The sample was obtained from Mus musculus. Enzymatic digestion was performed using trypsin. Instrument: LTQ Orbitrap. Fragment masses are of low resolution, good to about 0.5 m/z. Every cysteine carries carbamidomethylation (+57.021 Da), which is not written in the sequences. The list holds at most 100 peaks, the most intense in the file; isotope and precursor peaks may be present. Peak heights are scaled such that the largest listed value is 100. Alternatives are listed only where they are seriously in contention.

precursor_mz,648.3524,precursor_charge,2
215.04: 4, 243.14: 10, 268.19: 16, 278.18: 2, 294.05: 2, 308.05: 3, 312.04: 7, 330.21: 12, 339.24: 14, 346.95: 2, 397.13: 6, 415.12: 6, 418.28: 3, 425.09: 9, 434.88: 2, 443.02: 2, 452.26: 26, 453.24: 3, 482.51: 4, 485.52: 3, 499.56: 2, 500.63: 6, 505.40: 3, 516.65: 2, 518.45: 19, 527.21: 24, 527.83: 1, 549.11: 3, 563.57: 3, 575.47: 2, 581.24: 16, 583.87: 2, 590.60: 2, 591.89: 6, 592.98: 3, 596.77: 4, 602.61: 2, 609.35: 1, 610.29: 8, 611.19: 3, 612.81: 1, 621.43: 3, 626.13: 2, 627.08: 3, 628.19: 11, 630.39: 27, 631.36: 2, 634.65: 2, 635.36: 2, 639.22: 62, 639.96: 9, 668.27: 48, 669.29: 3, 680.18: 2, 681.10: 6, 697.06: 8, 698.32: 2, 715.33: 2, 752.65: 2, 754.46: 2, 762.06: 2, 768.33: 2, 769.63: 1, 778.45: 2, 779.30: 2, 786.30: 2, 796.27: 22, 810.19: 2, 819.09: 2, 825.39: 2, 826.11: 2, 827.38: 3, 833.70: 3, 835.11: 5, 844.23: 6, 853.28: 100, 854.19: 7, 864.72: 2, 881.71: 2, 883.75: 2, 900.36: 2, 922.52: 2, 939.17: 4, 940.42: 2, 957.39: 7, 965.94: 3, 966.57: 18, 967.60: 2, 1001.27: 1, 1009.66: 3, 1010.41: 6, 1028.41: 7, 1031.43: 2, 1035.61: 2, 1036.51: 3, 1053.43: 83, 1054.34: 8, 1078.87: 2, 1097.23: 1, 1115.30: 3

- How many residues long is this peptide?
  Number of residues: 12.

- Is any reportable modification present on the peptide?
  Yes, a heavy SILAC label on R12.

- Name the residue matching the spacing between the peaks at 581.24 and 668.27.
  The peaks are 87.03 apart, matching serine (S) with residue mass 87.03.

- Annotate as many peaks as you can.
  268.19 = y(2); 339.24 = y(3); 452.26 = y(4); 581.24 = y(5); 668.27 = y(6); 796.27 = y(7); 853.28 = y(8); 966.57 = y(9); 1053.43 = y(10); 527.21 = y(10)^2+; 243.14 = b(2); 330.21 = b(3); 443.02 = b(4); 628.19 = b(6); 715.33 = b(7); 844.23 = b(8); 957.39 = b(9); 1028.41 = b(10); 778.45 = y(7)-H2O; 1036.51 = y(10)-NH3; 518.45 = y(10)-H2O^2+; 312.04 = b(3)-H2O; 425.09 = b(4)-H2O; 610.29 = b(6)-H2O; 827.38 = b(8)-NH3; 1010.41 = b(10)-H2O; 215.04 = a(2); 415.12 = a(4); 639.22 = precursor-H2O^2+; 453.24 = y(4) isotope; 669.29 = y(6) isotope; 854.19 = y(8) isotope; 967.60 = y(9) isotope; 1054.34 = y(10) isotope

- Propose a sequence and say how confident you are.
  LESLGQSELASR(+6) [0.99]

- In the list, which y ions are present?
  y2, y3, y4, y5, y6, y7, y8, y9 and y10.

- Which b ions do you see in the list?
  b2, b3, b4, b6, b7, b8, b9 and b10.